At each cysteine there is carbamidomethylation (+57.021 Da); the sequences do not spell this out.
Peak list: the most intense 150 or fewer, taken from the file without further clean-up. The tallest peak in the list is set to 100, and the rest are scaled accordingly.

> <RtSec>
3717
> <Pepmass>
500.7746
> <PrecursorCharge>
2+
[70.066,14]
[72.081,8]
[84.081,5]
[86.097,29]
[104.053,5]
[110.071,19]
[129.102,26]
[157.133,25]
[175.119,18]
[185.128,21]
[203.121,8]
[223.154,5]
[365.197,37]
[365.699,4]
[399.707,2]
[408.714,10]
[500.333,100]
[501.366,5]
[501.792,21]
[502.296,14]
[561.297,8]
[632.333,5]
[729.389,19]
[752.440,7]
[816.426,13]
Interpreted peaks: y1 at 175.119, y5 at 561.297, y6 at 632.333, y7 at 729.389, y7++ at 365.197, y8 at 816.426, y8++ at 408.714, b2 at 185.128, y8-H2O++ at 399.707, a2 at 157.133, Imm-P at 70.066, Imm-V at 72.081, Imm-L/I at 86.097, y7++ 13C at 365.699
Peptide: ALSPADTVAR [firm, 99%]
Modifications: none | Formula: C42H73N13O15 | Intensity explained: 50% | Cleavages seen: 5 of 9 | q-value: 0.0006 | Taxon: Pseudomonas putida

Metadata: The biological source of the sample is Pseudomonas putida KT2440. Recorded for this sample: strain: PaW85 (KT2440 isogenic); material: whole cells; genotype: truA deletion; medium: M9 glucose + casamino acids; time: mid-log phase. enzyme=trypsin. The peptides were measured on LTQ Orbitrap XL.